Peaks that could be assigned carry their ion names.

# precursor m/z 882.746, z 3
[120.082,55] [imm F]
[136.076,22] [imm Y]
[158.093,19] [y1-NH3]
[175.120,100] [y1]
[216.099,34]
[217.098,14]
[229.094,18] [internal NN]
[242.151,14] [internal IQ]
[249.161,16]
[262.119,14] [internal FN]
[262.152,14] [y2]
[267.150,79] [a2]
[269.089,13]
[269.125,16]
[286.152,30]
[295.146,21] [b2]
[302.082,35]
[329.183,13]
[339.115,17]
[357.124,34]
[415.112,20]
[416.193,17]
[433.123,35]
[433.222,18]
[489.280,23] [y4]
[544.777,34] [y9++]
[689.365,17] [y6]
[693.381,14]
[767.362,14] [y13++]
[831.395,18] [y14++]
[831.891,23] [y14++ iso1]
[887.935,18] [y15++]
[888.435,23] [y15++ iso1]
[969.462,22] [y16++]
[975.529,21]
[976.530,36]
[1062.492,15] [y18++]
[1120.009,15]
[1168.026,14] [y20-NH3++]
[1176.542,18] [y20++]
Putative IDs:
1. FFNNGEYIQAVC[Carbamidomethyl]DRNEAENISR: firm
Mods: carbamidomethylation on C12; Formula: C112H168N34O39S; Theoretical neutral mass: 2645.1929 Da; Explained intensity: 60%; Bond coverage: 11 of 21; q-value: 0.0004; From protein: Alpha-1,4 glucan phosphorylase (MGAL_10B047227, A0A8B6CW94); Residues: 258-279; Organism: Mytilus galloprovincialis; Order not fixed by the main ion series: G5-E6, A10-D13, R14-E16, A17-E18, N19-I20

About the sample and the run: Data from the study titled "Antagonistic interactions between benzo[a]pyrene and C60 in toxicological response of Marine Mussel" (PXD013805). The sample under study is from Mytilus galloprovincialis. Recorded for this sample: material: digestive gland. Proteins were cut into peptides with trypsin. Run on LTQ Orbitrap Velos.